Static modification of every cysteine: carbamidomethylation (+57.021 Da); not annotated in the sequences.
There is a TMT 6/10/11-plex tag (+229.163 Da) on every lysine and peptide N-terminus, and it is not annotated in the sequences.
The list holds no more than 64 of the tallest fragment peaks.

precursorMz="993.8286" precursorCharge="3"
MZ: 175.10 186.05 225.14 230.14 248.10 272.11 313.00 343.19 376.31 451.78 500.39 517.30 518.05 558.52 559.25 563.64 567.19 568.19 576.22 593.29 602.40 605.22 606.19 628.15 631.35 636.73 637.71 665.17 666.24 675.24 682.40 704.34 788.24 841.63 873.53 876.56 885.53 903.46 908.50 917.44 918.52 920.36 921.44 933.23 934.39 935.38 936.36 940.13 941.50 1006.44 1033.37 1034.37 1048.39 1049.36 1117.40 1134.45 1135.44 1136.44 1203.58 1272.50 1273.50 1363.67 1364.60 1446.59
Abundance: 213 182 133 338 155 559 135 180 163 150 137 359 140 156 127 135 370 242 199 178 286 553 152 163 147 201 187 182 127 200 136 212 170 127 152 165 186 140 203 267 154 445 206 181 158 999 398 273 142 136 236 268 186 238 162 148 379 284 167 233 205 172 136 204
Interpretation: LFDVSEITSAAM(+15.99)VHSLPTAVPES(+79.97)PR
Match confidence: 99%
Modifications: oxidation on M12 and phosphorylation on S23; Elemental formula: C125[13C]4H209N31[15N]O44PS; Mass error: -0.8 ppm; Share of listed intensity explained: 49%; Protein: La-related protein 1B (LARP1B, Q659C4); Residues: 571-595; Taxon: Homo sapiens; Observed mass: 2978.464 Da
Annotation: y1 at 175.10; y2 at 272.11; b1 at 343.19; y9++ or b7++ at 517.30; y5-H3PO4 at 567.19; b3 at 605.22; b3 isotope at 606.19; y12-H3PO4++ at 636.73; y5 at 665.17; b4 at 704.34; b15-H2O++ at 908.50; b15++ at 917.44; b6 at 920.36; b6 isotope at 921.44; y9-H3PO4 at 935.38; y8 at 936.36; y9 at 1033.37; b8 at 1134.45; y11-H3PO4 at 1135.44; y11-H3PO4 isotope at 1136.44; b9-H2O at 1203.58; b11 at 1363.67; b11 isotope at 1364.60

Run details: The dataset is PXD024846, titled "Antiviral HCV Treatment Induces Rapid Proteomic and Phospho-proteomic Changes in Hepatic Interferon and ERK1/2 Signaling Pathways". The material is from Homo sapiens. Sample conditions: material: liver biopsy; clinical group: chronic hepatitis C virus infection; treatment: before and after direct-acting antiviral therapy mixed in TMT plex. The peptides were measured on Orbitrap Fusion. Expect fragment mass errors of up to 0.5 m/z.